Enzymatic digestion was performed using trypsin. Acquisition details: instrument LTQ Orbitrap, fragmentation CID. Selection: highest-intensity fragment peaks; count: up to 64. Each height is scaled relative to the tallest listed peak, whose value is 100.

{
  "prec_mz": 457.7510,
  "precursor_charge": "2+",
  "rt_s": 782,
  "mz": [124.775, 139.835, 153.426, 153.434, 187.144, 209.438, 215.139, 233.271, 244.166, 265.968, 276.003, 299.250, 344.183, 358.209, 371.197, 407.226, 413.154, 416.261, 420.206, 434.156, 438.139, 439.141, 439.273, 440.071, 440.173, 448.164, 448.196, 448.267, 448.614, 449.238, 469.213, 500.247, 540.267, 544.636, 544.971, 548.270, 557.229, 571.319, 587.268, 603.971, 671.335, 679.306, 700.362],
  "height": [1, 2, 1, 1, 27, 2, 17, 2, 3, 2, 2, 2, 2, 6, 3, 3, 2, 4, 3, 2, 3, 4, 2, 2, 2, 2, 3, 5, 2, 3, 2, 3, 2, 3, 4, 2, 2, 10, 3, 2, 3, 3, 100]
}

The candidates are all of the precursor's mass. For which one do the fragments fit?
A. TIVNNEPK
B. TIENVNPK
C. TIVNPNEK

TIENVNPK, option B.

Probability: 98%
Fragment matches: {"y6": 700.362, "a2": 187.144, "b2": 215.139, "y5": 571.319, "y3": 358.209, "y2": 244.166, "y7(2+)": 407.226, "precursor-NH3(2+)": 449.238, "b6": 671.335, "b3": 344.183, "b5-NH3": 540.267}